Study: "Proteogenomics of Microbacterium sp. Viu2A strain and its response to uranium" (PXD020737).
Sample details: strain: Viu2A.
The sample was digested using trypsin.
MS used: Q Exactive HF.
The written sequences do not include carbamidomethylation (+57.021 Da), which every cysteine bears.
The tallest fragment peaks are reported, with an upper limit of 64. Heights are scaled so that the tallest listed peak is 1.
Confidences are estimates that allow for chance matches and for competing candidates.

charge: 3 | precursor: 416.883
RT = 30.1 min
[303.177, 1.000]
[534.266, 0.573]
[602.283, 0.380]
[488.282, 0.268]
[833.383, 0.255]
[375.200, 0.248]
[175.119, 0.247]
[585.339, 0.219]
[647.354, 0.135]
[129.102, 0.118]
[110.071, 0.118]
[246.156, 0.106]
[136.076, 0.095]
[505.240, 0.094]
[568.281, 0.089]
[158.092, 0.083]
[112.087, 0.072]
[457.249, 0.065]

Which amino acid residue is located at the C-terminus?
R (arginine).

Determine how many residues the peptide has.
10 residues long.

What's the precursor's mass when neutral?
Neutral mass = 3 × (m/z − 1.00728) = 1247.627 Da.

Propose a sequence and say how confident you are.
IYRVDPSDQR, 99%

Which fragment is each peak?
[(112.087, "imm R-NH3"), (136.076, "imm Y"), (158.092, "y1-NH3"), (175.119, "y1"), (303.177, "y2"), (505.240, "y4"), (534.266, "int(YRVD)"), (568.281, "y9(2+)"), (602.283, "y5"), (647.354, "b5")]

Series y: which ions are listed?
y1, y2, y4, y5 and y9.

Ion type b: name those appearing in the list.
b5.